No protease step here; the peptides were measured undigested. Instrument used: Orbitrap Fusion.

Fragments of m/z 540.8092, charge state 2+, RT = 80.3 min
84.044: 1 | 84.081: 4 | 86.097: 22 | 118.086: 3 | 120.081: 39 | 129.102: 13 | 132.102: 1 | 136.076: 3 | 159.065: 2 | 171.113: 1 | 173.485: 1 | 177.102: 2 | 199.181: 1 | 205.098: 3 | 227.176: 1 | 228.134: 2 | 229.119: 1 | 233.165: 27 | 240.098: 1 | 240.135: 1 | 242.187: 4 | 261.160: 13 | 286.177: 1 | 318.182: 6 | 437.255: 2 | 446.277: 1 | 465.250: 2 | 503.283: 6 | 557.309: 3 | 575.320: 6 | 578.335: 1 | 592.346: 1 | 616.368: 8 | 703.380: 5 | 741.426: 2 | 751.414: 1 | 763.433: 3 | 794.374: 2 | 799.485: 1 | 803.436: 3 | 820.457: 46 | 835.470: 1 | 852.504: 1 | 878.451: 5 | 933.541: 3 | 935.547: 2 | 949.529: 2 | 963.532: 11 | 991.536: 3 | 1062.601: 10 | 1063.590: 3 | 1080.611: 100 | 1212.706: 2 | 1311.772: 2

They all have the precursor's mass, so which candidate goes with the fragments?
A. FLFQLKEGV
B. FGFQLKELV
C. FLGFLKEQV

Answer: C
Matches (b and y ions) = 5 for A, 4 for B and 12 for C.

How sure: 99%
Assigned peaks: p (1080.611), y7 (820.457), imm F (120.081), a2 (233.165), imm L/I (86.097), b2 (261.160), b8 (963.532), y5 (616.368), y4 (503.283), b3 (318.182), imm K-NH3 (84.081), int. LK (242.187), y6 (763.433), y8 (933.541), y7-NH3 (803.436), y1 (118.086), int. GF (205.098), a4 (437.255), y2-H2O (228.134), int. GF-CO (177.102), b4 (465.250), b7 (835.470), y2-NH3 (229.119), int. LG (171.113), imm E-H2O (84.044), b5 (578.335), int. GFLK (446.277)